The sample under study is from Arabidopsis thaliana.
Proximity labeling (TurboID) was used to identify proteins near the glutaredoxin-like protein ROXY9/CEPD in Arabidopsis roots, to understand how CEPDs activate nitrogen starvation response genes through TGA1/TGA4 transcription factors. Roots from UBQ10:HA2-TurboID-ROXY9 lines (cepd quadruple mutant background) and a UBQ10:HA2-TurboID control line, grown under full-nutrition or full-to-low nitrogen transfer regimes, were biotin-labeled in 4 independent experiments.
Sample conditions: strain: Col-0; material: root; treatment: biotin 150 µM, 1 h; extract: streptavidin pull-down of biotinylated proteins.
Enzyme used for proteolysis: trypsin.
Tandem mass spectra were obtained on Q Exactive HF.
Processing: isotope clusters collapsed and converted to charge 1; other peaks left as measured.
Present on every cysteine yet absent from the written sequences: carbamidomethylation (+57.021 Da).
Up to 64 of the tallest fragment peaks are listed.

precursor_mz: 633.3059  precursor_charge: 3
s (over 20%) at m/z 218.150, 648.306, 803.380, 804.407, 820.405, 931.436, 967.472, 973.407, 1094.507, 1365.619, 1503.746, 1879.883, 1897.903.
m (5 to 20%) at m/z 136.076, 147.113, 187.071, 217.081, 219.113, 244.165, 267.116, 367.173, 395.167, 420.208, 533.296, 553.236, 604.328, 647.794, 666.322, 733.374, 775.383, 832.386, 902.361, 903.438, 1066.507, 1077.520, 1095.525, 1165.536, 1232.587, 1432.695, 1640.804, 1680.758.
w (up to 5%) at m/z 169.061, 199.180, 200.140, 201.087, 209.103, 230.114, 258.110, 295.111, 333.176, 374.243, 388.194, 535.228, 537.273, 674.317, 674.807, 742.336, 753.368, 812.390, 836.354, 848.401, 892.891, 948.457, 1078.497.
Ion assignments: 136.076 immonium Y, 147.113 y1, 169.061 b2-H2O, 187.071 b2, 200.140 y2-H2O, 201.087 int AE, 209.103 int AH, 218.150 y2, 230.114 a3, 258.110 b3, 333.176 y3, 367.173 a4, 395.167 b4, 420.208 y4, 533.296 y5, 535.228 b6-H2O, 553.236 b6, 604.328 y6, 647.794 b12^2+, 648.306 b7-H2O, 666.322 b7, 674.807 b13-NH3^2+, 733.374 y7, 775.383 a8, 803.380 b8, 804.407 y8, 812.390 y15-NH3^2+, 903.438 a9, 931.436 b9, 967.472 y9, 1066.507 a10, 1077.520 y10-H2O, 1078.497 y10-NH3, 1094.507 b10, 1095.525 y10, 1165.536 b11, 1232.587 y11, 1365.619 b13, 1432.695 y13, 1503.746 y14, 1640.804 y15, 1680.758 b16, 1897.903 precursor
Match: [Formyl]-SAAHASLHQYAEALSDAK
Match probability: 85%
Competing matches: something unlisted, 15%
PTMs: formylation on the N-terminus; Calculated monoisotopic mass: 1896.8966 Da; Precursor error: -0.4 ppm; Intensity explained: 82%; Backbone bonds with an ion: 16 of 17